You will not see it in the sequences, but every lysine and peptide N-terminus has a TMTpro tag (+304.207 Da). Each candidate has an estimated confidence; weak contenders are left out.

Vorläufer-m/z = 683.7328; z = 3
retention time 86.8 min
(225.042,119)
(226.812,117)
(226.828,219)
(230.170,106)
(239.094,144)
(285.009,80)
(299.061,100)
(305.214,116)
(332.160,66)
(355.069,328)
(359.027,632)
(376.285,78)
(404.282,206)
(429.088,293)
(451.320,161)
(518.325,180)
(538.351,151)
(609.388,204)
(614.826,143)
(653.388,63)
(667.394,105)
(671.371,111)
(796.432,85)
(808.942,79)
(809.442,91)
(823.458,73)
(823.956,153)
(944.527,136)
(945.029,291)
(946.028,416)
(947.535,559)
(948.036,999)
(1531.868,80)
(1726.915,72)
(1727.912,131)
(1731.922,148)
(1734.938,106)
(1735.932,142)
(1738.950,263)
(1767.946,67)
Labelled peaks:
305.214 tag ion
376.285 a1
404.282 b1
451.320 y1
518.325 b2
538.351 y2
609.388 y3
823.458 y12^2+
1531.868 y11
Likeliest peptide: VNPETTLFLVASK, carrying a sodium ion in place of a proton (+21.982 Da) at an undetermined site [40%]
Observed mass: 2048.177 Da

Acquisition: The proteins had been digested by trypsin. Source instrument: Orbitrap Fusion Lumos.